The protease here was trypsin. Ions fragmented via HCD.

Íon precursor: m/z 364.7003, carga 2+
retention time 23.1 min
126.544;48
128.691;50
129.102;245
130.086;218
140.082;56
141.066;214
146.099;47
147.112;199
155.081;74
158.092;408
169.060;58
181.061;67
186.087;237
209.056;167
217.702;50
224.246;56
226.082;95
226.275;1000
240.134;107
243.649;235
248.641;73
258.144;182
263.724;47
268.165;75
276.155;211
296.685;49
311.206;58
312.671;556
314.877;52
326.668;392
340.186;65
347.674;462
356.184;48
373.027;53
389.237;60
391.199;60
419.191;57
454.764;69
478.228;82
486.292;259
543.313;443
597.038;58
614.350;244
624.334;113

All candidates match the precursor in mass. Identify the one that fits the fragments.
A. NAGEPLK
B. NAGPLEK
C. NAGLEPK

B, which is NAGPLEK. Match counts for b and y ions: 6 for A, 8 for B and 6 for C.

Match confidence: almost certain, 99%
Assignments:
m/z 543.313: y(5)
m/z 158.092: a(2)
m/z 486.292: y(4)
m/z 129.102: y(1)-H2O
m/z 614.350: y(6)
m/z 186.087: b(2)
m/z 243.649: y(4)++
m/z 130.086: y(1)-NH3
m/z 276.155: y(2)
m/z 147.112: y(1)
m/z 258.144: y(2)-H2O
m/z 226.082: b(3)-NH3
m/z 268.165: internal GPL
m/z 340.186: internal PLE
m/z 389.237: y(3)
m/z 169.060: b(2)-NH3
m/z 356.184: prec-NH3++